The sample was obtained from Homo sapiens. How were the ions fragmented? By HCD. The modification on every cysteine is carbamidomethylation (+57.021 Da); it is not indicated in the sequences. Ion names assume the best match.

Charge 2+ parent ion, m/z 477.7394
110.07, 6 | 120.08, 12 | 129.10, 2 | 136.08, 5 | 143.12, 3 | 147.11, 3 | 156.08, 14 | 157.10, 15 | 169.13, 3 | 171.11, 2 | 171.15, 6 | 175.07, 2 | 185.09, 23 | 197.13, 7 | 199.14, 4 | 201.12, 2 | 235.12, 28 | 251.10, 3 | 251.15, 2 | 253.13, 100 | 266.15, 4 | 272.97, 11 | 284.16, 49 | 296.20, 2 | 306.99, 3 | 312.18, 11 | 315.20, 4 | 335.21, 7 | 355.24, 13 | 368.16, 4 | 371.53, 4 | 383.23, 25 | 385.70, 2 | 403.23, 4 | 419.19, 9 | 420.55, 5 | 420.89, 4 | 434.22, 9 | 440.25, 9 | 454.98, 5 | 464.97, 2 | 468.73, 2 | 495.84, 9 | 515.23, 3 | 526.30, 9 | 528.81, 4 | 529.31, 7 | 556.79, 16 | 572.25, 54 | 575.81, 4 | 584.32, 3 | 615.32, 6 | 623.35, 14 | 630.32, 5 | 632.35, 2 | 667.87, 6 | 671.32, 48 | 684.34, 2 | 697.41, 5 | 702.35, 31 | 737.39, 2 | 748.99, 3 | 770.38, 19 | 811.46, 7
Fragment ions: y1 at 156.08, y2 at 253.13, y3 at 368.16, y4 at 515.23, y5 at 572.25, y6 at 671.32, y7 at 770.38, y7²⁺ at 385.70, y8²⁺ at 434.22, b2 at 185.09, b3 at 284.16, b4 at 383.23, b5 at 440.25, b7 at 702.35, y2-H2O at 235.12, b3-H2O at 266.15, b7-H2O at 684.34, a2 at 157.10, a4 at 355.24, parent-H2O²⁺ at 468.73, internal PV-CO at 169.13, internal VV-CO at 171.15, internal PV at 197.13, internal VV at 199.14, internal PVV at 296.20, internal VVGF at 403.23, internal VGFD at 419.19, internal PVVGFD at 615.32, H immonium at 110.07, F immonium at 120.08
Peptide: SPVVGFDPH
Estimated confidence: very high
Formula: C44H63N11O13
Precursor mass error: +3.7 ppm
Share of listed intensity explained: 75%
Cleavages seen: 8 of 8
Taxon: Homo sapiens
Observed mass: 953.464 Da
Residues whose order the peaks leave open: none